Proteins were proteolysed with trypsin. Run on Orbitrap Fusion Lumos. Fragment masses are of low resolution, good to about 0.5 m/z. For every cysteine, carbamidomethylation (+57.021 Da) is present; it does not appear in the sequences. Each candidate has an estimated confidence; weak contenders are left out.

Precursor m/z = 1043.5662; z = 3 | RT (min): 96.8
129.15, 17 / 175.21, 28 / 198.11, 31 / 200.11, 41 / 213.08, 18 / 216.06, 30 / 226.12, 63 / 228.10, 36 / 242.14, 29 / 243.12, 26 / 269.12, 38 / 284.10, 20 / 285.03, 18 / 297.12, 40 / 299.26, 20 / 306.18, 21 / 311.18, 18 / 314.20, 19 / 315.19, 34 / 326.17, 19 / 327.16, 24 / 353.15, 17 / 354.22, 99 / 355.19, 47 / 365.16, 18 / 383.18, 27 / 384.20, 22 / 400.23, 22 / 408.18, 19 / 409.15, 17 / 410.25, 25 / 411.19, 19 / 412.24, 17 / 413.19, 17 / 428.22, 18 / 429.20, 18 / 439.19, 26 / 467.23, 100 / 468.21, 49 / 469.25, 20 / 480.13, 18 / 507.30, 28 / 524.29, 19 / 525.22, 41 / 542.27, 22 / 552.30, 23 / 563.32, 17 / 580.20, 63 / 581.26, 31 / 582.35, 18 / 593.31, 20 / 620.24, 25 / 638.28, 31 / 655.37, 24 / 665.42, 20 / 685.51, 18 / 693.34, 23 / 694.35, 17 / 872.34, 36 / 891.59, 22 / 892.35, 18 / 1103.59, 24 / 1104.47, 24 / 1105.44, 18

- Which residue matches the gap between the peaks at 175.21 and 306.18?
  The separation is 130.97, consistent with methionine (M) at residue mass 131.04.

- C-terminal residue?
  Arginine (R).

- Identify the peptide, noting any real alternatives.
    GGTVLNIPQQLILPDTVHEGIIINSAEMR: 99%

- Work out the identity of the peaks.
  y1 175.21 | b3-H2O 198.11 | b3 216.06 | y5(2+) or b4-H2O 297.12 | y2 306.18 | b4 315.19 | y6(2+) 354.22 | a5 400.23 | b5-H2O 410.25 | b5 428.22 | y8(2+) 467.23 | b6 542.27 | y5 593.31 | b7 655.37 | y12(2+) 685.51 | y16(2+) 891.59 | y10 1103.59

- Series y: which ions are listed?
  y1, y2, y5, y6, y8, y10, y12 and y16.

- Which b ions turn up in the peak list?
  b3, b4, b5, b6 and b7.

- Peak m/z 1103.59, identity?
  m/z 1103.59 = y10; the last 10 residues (GIIINSAEMR), charge 1+.